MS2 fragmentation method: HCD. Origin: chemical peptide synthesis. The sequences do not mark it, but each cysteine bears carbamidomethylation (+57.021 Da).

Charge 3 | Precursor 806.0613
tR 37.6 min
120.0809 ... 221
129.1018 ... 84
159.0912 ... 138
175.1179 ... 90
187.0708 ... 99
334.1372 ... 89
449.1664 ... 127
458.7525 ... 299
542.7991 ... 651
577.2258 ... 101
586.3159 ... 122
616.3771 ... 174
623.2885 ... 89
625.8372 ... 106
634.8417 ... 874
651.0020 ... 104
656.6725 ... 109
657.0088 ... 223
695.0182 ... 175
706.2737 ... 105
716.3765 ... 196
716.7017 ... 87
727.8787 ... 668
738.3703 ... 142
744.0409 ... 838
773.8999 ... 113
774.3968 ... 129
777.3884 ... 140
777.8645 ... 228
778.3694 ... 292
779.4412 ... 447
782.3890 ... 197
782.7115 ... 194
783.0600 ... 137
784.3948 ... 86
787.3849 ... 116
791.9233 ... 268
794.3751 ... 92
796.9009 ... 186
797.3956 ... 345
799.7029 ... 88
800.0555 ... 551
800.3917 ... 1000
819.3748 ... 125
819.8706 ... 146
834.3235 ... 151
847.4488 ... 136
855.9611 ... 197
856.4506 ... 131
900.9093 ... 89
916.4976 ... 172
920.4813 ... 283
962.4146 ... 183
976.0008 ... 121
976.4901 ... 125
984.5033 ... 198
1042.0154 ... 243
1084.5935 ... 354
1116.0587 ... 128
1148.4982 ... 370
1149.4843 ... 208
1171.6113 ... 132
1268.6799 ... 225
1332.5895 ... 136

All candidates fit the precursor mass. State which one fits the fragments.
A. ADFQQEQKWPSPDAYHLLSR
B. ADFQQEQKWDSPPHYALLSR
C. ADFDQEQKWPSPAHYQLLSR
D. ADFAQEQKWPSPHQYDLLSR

Candidate C.

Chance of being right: 0.99
Ion assignments: imm F = 120.08; imm W = 159.09; y1 = 175.12; b2 = 187.07; b3 = 334.14; b4 = 449.17; y7^2 = 458.75; y9^2 = 542.80; b5 = 577.23; y10^2 = 586.32; y5 = 616.38; b10^2 = 623.29; y11-18^2 = 625.84; y11^2 = 634.84; y17^3 = 695.02; b6 = 706.27; y12^2 = 727.88; y18^3 = 744.04; y6 = 779.44; y13^2 = 791.92; precursor-18^3 = 800.06; precursor-17^3 = 800.39; b14^2 = 819.37; b14^2+i = 819.87; b7 = 834.32; y14-17^2 = 847.45; y14^2 = 855.96; b15^2 = 900.91; y7 = 916.50; y15^2 = 920.48; b8 = 962.41; y16-17^2 = 976.00; y16^2 = 984.50; y17^2 = 1042.02; y9 = 1084.59; b9 = 1148.50; y10 = 1171.61; y11 = 1268.68; b11 = 1332.59